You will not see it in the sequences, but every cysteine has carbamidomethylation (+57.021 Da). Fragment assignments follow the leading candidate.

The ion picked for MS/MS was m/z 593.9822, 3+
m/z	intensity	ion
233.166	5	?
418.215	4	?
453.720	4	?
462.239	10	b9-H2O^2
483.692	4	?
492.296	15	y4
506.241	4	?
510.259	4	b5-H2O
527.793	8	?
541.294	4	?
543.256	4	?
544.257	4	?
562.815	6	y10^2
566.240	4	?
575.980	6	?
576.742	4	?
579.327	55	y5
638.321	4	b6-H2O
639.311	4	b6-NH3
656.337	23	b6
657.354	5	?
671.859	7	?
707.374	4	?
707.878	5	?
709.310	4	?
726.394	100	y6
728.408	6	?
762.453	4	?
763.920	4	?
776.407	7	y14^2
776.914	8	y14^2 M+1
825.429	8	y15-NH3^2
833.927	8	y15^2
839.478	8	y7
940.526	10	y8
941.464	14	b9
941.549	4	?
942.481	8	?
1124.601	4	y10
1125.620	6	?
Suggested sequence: LDGNKQPSTLFSFGVR[+14.0157]
Probability correct: 0.85
Modifications: methylation on R16 | Calculated mass: 1778.9315 Da | Precursor error: -3.8 ppm | Explained intensity: 72% | Backbone bonds with an ion: 8 of 15 | Precursor neutral mass: 1778.925 Da | Order not shown by the fragments: G3-Q6, P7-S8, F13-R16

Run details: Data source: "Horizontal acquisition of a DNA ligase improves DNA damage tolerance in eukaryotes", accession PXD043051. The sample was prepared from Adineta vaga. Conditions of this sample: material: whole animal soluble protein extract. Protease for the digest: trypsin. The measurements were made on timsTOF Pro.